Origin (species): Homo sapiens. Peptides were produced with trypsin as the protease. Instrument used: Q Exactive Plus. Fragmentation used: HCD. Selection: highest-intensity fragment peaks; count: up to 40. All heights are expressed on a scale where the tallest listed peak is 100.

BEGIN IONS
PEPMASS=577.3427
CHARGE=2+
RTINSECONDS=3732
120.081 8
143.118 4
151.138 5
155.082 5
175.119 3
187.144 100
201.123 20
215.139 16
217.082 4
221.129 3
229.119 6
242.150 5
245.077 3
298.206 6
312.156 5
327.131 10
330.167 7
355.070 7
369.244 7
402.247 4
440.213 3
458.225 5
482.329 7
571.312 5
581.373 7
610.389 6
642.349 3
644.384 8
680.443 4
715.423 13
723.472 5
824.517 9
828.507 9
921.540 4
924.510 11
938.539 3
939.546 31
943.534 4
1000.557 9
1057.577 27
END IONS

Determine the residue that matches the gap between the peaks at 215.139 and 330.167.
Spacing 115.028 -> aspartate (D), residue mass 115.027.

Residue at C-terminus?
The residue is lysine (K).

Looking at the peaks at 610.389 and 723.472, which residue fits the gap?
Taking the difference yields 113.083, in agreement with leucine or isoleucine (L/I), residue mass 113.084.

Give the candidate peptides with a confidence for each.
TLDTIQLAFK[Label:2H(4)]
Probability correct: 0.99

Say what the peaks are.
187.144 -> a2 | 939.546 -> y8 | 201.123 -> int(LD-28) | 215.139 -> b2 | 824.517 -> y7 | 120.081 -> imm(F) | 330.167 -> b3 | 369.244 -> y3 | 482.329 -> y4 | 610.389 -> y5 | 298.206 -> y2 | 229.119 -> int(LD) | 458.225 -> int(DTIQ) | 312.156 -> b3-18 | 242.150 -> int(IQ) | 723.472 -> y6 | 151.138 -> y1 | 217.082 -> int(DT) | 921.540 -> y8-18

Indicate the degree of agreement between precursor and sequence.
m/z (calc) = 577.3419; error = +1.4 ppm.

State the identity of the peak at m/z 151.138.
The peak at m/z 151.138 belongs to y1, i.e. the last residue (K), charge 1+.